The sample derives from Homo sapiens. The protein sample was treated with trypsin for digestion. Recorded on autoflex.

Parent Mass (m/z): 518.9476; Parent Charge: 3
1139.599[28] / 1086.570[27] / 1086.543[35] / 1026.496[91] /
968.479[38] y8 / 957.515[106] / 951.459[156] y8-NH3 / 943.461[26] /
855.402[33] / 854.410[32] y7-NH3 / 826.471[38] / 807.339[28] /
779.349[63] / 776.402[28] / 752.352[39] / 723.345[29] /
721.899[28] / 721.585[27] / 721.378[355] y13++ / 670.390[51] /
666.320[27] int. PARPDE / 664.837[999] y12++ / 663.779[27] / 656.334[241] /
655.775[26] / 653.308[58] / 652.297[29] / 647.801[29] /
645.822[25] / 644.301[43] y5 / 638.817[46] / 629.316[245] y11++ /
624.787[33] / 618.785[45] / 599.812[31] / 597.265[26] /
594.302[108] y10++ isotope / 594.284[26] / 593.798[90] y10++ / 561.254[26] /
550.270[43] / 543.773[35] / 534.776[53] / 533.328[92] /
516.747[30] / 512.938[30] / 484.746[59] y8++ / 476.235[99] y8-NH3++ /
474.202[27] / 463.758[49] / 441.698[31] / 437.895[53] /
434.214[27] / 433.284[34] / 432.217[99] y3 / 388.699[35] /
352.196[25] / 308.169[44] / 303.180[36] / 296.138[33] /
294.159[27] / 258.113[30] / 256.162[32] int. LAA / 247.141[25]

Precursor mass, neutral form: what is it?
First m/z − 1.00728, then × 3: 1553.821 Da.

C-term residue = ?
Arginine [R].

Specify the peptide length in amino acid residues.
14 residues in total.

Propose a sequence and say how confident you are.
{"ILAAAFPARPDEQR": 0.99}

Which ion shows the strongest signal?
m/z 664.837 is labelled y12++, which refers to the last 12 residues (AAAFPARPDEQR), charge 2+.

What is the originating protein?
Tensin-2 (TNS2, Q63HR2), residues 140 to 153.